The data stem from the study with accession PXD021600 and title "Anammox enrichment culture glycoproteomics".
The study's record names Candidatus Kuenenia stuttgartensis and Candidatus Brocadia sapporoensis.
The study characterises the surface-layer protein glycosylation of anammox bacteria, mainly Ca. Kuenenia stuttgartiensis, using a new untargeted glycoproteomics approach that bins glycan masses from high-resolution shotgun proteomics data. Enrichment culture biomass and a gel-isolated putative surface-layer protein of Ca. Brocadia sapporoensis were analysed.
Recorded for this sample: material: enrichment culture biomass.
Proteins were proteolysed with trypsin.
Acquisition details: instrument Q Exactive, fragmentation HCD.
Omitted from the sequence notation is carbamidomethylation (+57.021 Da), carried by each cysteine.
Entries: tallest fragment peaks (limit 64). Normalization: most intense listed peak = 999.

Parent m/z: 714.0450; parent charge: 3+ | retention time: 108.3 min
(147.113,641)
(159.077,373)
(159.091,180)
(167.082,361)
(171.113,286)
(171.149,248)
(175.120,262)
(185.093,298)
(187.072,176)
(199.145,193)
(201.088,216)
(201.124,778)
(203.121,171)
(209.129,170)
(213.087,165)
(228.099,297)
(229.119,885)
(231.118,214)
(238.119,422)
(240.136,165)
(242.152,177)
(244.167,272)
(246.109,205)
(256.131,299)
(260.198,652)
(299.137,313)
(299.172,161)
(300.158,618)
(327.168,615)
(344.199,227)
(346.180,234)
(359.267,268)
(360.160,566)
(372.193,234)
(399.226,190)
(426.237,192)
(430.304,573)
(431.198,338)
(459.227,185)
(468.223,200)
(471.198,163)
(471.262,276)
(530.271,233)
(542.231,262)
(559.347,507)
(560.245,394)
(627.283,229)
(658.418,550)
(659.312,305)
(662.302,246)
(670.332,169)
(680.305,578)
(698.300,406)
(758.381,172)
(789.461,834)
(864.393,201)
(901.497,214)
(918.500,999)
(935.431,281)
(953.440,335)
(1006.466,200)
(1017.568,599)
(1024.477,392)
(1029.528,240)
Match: TGSAFYAPSAAVVEMVEAVLK, firm
Calculated monoisotopic mass: 2139.0922 Da; Backbone bonds with an ion: 14 of 20; Precursor neutral mass: 2139.113 Da
Explained peaks: 147.113 (y1 +K); 260.198 (y2 +L); 359.267 (y3 +V); 430.304 (y4 +A); 559.347 (y5 +E); 658.418 (y6 +V); 789.461 (y7 +M); 918.500 (y8 +E); 1017.568 (y9 +V); 159.077 (b2 +TG); 246.109 (b3 +S); 627.283 (b6 +AFY); 953.440 (b10); 1024.477 (b11 +A); 228.099 (b3-18); 299.137 (b4-18); 680.305 (b7-18); 864.393 (b9-18); 935.431 (b10-18); 1006.466 (b11-18); 167.082 (int PS-18); 171.113 (int AV); 171.149 (int VV-28); 185.093 (int PS); 199.145 (int VV); 201.088 (int EA); 201.124 (int VE-28); 203.121 (int MV-28); 229.119 (int VE); 231.118 (int MV); 238.119 (int APS-18); 242.152 (int AAV); 256.131 (int APS); 300.158 (int VEA); 327.168 (int APSA); 360.160 (int VEM); 399.226 (int AVVE); 426.237 (int PSAAV); 431.198 (int MVEA); 459.227 (int VVEM)